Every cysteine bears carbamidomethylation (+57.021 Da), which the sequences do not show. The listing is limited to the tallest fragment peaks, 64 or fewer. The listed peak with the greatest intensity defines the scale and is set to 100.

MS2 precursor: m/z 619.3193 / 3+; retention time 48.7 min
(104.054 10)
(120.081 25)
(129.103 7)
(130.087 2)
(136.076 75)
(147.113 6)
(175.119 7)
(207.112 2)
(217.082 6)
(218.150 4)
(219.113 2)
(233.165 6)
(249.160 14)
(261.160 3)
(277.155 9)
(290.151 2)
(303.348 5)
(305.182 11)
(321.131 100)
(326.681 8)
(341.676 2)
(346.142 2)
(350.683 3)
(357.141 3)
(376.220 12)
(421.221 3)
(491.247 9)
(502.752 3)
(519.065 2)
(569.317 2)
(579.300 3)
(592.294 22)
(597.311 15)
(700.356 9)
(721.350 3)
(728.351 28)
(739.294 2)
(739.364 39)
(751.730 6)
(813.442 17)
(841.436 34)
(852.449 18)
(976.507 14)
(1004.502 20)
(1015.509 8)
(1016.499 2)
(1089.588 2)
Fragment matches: 147.113 is y1 +K, 218.150 is y2 +A, 305.182 is y3 +S, 376.220 is y4 +A, 491.247 is y5 +D, 592.294 is y6 +T, 739.364 is y7 +F, 852.449 is y8 +L, 1015.509 is y9 +Y, 597.311 is b6, 728.351 is b7 +M, 841.436 is b8 +L, 421.221 is b8++, 1004.502 is b9 +Y, 502.752 is b9++, 129.103 is y1-H2O, 130.087 is y1-NH3, 721.350 is y7-H2O, 579.300 is b6-H2O, 290.151 is b6-H2O++, 569.317 is a6, 700.356 is a7, 813.442 is a8, 976.507 is a9, 217.082 is internal-TD, 233.165 is internal-LF-CO, 249.160 is internal-LY-CO, 261.160 is internal-LF, 277.155 is internal-LY, 104.054 is imm(M), 120.081 is imm(F), 136.076 is imm(Y)
Leading candidate: AARPNSMLYLFTDASAK - 0.99
Elemental formula: C82H130N22O25S
Calculated mass: 1854.9298 Da
Precursor error: +3.4 ppm
Intensity explained: 75%

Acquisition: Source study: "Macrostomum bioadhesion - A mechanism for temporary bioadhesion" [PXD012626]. Material from Macrostomum lignano was analysed. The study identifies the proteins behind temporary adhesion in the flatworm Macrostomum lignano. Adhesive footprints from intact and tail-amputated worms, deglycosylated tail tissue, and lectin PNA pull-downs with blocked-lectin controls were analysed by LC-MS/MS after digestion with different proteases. Sample conditions: strain: DV1; material: tail tissue; extract: deglycosylated. The protein sample was treated with trypsin for digestion. Spectra were recorded on Q Exactive using HCD fragmentation.